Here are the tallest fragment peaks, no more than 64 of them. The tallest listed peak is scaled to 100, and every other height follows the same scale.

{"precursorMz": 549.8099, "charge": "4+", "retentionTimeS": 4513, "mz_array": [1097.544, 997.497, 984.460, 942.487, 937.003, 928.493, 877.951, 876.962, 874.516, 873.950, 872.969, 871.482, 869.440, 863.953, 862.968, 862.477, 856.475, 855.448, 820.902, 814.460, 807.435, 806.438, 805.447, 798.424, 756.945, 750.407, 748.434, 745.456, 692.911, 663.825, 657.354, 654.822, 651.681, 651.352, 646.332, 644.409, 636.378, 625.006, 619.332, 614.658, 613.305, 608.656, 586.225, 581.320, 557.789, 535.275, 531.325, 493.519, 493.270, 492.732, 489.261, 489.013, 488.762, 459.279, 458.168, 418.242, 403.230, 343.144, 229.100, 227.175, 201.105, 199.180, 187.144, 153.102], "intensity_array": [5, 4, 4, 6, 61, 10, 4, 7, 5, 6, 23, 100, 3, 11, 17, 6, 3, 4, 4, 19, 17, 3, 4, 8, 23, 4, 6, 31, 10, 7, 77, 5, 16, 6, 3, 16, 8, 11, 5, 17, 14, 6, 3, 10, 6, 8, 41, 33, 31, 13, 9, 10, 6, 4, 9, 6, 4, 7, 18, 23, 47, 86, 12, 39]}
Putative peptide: LLPMNDQIRELQTIIRDK
Est. probability: 0.99
Modifications: none
Elemental formula: C95H166N28O29S
Monoisotopic mass: 2195.2096 Da
Error: +0.4 ppm
Share of listed intensity explained: 70%
Bond coverage: 11 of 17
Protein's organism: Mus musculus
Order taken from the database: R9-Q12, R16-K18
Labelled peaks: 418.242 = y3; 531.325 = y4; 644.409 = y5; 745.456 = y6; 636.378 = y10^2+; 692.911 = y11^2+; 756.945 = y12^2+; 814.460 = y13^2+; 871.482 = y14^2+; 581.320 = y14^3+; 937.003 = y15^2+; 625.006 = y15^3+; 657.354 = y16^3+; 493.270 = y16^4+; 227.175 = b2; 748.434 = y12-NH3^2+; 805.447 = y13-H2O^2+; 862.477 = y14-H2O^2+; 862.968 = y14-NH3^2+; 928.493 = y15-NH3^2+; 199.180 = a2; 201.105 = internal PM-CO; 229.100 = internal PM; 343.144 = internal PMN; 458.168 = internal PMND; 586.225 = internal PMNDQ; 493.519 = y16^4+ 13C

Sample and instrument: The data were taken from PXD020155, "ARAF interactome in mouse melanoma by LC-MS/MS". Sample organism: Mus musculus. Sample details: strain: NRAS-mutated mouse melanoma cells; material: cultured melanoma cells; medium: HAM F-12 with 10% fetal bovine serum; extract: anti-ARAF immunoprecipitation, on-bead tryptic digest. Cleavage enzyme: trypsin. These are HCD spectra acquired on Q Exactive HF-X.